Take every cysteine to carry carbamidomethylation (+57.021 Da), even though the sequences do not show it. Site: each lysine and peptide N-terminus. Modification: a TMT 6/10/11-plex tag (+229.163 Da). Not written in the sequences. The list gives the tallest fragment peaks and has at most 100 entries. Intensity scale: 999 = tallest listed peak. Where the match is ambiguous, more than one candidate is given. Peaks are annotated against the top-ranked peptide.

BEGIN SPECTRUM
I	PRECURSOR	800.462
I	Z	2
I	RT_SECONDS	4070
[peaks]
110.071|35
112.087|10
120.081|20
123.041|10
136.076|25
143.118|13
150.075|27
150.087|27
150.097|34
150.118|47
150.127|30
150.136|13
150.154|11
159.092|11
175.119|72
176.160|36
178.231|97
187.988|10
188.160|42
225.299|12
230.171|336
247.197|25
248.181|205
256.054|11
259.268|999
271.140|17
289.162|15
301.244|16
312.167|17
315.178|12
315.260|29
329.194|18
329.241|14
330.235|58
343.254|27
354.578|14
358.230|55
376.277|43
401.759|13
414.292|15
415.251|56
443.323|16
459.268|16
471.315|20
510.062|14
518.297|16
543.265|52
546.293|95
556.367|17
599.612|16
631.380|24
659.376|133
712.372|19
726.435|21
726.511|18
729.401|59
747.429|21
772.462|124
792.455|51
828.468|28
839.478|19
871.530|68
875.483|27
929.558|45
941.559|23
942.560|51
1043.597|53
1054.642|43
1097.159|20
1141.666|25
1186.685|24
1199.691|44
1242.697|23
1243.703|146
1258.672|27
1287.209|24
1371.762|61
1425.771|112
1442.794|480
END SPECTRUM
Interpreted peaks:
  175.119 y1
  289.162 y2
  459.268 y4
  729.401 y7
  828.468 y8
  941.559 y9
  1054.642 y10
  1242.697 y12
  358.230 b1
  415.251 b2
  546.293 b3
  659.376 b4
  772.462 b5
  871.530 b6
  1141.666 b9
  712.372 y7-NH3
  330.235 a1
  518.297 a3
  631.380 a4
  112.087 immonium R-NH3
  230.171 intact tag
Putative peptide: QGMLLVGNVGINR
Probability: 99%
Could also be: -
Theoretical neutral mass: 1598.9129 Da
Explained intensity: 28%
Bond coverage: 9 of 12
Protein match: Cell wall hydrolase CwlJ (cwlJ, P42249)
Protein positions: 28-40
Protein's organism: Bacillus subtilis
Residues whose order the peaks leave open: G7-V9, G10-I11

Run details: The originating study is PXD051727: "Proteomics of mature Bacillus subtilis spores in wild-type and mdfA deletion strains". The sample analysed here came from Bacillus subtilis PY79. Recorded for this sample: strain: PY79; material: mature spores; extract: high pH reversed-phase peptide fraction; fraction: 7. The digest was prepared with trypsin. Tandem mass spectra were obtained on Orbitrap Fusion.